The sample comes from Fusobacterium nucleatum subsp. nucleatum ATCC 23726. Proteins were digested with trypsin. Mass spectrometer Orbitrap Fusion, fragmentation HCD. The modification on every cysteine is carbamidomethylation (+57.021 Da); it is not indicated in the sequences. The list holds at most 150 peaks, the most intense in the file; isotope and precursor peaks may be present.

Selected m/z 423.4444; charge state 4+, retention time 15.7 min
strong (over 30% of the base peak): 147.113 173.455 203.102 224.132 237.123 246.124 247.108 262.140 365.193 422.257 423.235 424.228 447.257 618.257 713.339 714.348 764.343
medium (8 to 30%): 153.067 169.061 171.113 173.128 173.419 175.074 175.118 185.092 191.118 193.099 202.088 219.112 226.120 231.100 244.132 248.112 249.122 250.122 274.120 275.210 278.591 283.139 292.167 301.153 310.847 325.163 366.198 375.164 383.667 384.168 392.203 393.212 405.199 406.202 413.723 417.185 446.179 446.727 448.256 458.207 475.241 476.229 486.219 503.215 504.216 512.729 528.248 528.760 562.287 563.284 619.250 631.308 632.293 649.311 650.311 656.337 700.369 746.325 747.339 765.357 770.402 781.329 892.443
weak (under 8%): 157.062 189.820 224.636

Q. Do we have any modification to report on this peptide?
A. Yes, list deamidation on N10.

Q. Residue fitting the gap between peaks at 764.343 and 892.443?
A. The gap equals 128.100 and corresponds to lysine (K), which has a residue mass of 128.095.

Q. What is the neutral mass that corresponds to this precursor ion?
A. Neutral mass = 4 × (m/z − 1.00728) = 1689.748 Da.

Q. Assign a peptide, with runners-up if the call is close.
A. QYTENYKDSN[Deamidated]GKDK
Match confidence: 99%

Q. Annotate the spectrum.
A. 147.113 is y1, 224.132 is y4^2+, 224.636 is y4^2+ isotope, 244.132 is y2-18, 262.140 is y2, 274.120 is b2-18, 301.153 is internal-N[Deamidated]GK, 325.163 is y6^2+, 375.164 is b3-18, 446.727 is y8^2+, 447.257 is y4, 448.256 is y4 isotope, 504.216 is b4-18, 512.729 is b8-18^2+, 528.248 is y9^2+, 562.287 is y5, 618.257 is b5-18, 631.308 is y6-18, 632.293 is y6-17, 649.311 is y6, 650.311 is y6 isotope, 746.325 is y7-18, 764.343 is y7, 781.329 is b6-18, 892.443 is y8

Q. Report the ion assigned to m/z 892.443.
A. m/z 892.443 is y8: the last 8 residues (KDSNGKDK), charge 1+.